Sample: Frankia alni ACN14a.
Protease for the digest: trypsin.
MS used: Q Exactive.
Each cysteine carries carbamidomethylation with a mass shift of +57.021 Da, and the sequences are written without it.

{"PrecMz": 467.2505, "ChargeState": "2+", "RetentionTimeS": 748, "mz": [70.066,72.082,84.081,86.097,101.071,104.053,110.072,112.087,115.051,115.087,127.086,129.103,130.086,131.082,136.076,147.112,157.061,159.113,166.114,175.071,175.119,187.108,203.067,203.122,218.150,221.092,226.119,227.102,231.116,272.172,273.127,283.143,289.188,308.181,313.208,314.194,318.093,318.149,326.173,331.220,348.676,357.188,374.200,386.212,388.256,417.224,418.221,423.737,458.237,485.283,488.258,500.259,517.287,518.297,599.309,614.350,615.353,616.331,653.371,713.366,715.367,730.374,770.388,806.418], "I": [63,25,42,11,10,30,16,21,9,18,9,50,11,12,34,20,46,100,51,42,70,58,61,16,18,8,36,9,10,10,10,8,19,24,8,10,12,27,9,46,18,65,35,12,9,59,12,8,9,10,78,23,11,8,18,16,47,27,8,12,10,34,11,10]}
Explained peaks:
mz,ion
175.119,y1
331.220,y2
517.287,y4
374.200,y6²⁺
423.737,y7²⁺
187.108,b2
318.149,b3
417.224,b4
488.258,b5
313.208,y2-H2O
314.194,y2-NH3
500.259,y4-NH3
730.374,y6-NH3
159.113,a2
458.237,parent-H2O²⁺
72.082,Imm-V
104.053,Imm-M
112.087,Imm-R-NH3
ID: SVMVADRR
Certainty: firm, 99%
Theoretical neutral mass: 932.4862 Da
Mass error: +0.3 ppm
Explained intensity: 40%
Bonds covered: 7 of 7
Protein: Pyridoxamine 5'-phosphate oxidase N-terminal domain-containing protein (FRAAL4571, Q0RH21)
Location: 120-127
Protein's organism: Frankia alni
Neutral mass: 932.486 Da